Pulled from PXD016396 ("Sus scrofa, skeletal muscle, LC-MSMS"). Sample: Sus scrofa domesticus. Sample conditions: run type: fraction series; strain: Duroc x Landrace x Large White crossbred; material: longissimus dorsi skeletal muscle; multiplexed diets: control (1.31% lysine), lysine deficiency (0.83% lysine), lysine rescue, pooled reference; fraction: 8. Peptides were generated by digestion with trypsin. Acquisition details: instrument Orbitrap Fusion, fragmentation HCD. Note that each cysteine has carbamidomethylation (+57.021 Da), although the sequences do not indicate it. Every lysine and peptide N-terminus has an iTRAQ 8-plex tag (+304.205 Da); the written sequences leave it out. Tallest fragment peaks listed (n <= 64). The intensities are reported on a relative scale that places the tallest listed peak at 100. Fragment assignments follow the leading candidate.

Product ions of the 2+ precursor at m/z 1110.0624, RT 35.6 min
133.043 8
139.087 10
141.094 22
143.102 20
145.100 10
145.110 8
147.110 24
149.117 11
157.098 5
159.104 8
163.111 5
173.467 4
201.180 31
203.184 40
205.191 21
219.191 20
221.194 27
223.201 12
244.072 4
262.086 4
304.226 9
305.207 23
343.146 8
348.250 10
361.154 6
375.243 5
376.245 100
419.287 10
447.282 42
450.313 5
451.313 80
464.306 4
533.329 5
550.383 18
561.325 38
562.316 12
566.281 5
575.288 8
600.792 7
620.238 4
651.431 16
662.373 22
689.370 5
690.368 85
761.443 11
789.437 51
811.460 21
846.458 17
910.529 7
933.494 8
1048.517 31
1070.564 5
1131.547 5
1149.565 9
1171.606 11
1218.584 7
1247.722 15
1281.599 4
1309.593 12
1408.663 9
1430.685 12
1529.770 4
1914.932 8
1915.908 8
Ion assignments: 451.313 [y1+ +K]; 550.383 [y2+ +V]; 651.431 [y3+ +T]; 811.460 [y4+ +C]; 910.529 [y5+ +V]; 1070.564 [y6+ +C]; 1171.606 [y7+ +T]; 1430.685 [y10+ +GSD]; 376.245 [b1+ +A]; 447.282 [b2+ +A]; 561.325 [b3+ +N]; 690.368 [b4+ +E]; 789.437 [b5+ +V]; 846.458 [b6+ +G]; 933.494 [b7+ +S]; 1048.517 [b8+ +D]; 1149.565 [b9+ +T]; 1309.593 [b10+ +C]; 1408.663 [b11+ +V]; 1131.547 [b9-H2O+]; 348.250 [a1+]; 419.287 [a2+]; 533.329 [a3+]; 662.373 [a4+]; 761.443 [a5+]; 1281.599 [a10+]; 157.098 [internal-VG]; 244.072 [internal-TC-H2O]; 262.086 [internal-TC]; 361.154 [internal-TCV]; 133.043 [imm. C(cam)]
Best candidate: AANEVGSDTCVCTVK - 0.99
PTMs: only the fixed ones; Elemental formula: C77[13C]14H155N25[15N]2O32S2; Calculated monoisotopic mass: 2218.1183 Da; Precursor error: -3.6 ppm; Share of listed intensity explained: 62%; Bond coverage: 14 of 14; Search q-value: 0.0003; Precursor neutral mass: 2218.110 Da